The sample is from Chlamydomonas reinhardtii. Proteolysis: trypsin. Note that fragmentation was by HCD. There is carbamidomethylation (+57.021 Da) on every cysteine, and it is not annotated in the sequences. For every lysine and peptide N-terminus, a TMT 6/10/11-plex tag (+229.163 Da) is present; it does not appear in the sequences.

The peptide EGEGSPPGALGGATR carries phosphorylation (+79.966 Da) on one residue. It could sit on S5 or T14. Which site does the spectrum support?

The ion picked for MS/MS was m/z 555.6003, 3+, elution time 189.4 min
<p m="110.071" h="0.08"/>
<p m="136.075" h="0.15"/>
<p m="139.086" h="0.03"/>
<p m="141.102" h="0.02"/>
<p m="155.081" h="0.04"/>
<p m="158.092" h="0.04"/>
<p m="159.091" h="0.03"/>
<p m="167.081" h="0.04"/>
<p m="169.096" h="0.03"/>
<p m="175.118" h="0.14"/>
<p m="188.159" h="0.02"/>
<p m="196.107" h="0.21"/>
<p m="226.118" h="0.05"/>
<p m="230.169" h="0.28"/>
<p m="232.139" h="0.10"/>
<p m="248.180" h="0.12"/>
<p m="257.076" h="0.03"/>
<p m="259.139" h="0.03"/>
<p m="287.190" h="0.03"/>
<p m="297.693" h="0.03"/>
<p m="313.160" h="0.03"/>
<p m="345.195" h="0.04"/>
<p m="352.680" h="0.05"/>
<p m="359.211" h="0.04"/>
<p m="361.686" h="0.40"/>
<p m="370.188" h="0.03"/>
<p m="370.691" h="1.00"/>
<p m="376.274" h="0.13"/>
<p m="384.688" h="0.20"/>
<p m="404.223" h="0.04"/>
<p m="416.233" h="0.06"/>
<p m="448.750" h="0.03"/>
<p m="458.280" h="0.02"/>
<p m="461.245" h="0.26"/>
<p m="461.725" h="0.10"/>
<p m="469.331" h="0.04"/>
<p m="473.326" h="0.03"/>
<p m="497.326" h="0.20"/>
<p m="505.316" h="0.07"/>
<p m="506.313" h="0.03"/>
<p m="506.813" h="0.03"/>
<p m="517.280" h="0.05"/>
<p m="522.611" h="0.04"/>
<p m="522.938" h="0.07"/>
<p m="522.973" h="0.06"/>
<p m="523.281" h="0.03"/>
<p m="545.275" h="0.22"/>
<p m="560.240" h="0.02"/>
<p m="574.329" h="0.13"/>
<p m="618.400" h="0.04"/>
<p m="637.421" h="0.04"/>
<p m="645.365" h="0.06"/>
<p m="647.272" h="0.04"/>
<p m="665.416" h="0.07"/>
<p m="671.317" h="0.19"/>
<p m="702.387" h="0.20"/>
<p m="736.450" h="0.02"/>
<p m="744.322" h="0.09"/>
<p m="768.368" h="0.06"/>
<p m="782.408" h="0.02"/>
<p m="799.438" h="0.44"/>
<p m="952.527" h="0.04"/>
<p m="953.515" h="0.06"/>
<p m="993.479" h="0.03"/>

The site is S5, and the peptide is written EGEGS(+79.97)PPGALGGATR. The signal assigned to y5 at 461.245, y8 at 702.387 and y9 at 799.438 is compatible with S5 and not with T14.

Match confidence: very strong, 99%
Peak annotations: 158.092 y1-NH3 | 175.118 y1 | 226.118 PGA internal | 230.169 intact tag | 259.139 y2-NH3 | 359.211 b1 | 404.223 y4 | 416.233 b2 | 448.750 y10²⁺ | 461.245 y5 | 517.280 a3 | 522.938 parent-H3PO4³⁺ | 545.275 b3 | 574.329 y6 | 645.365 y7 | 671.317 b5-H3PO4 | 702.387 y8 | 768.368 b6-H3PO4 | 782.408 y9-NH3 | 799.438 y9 | 993.479 b9-H3PO4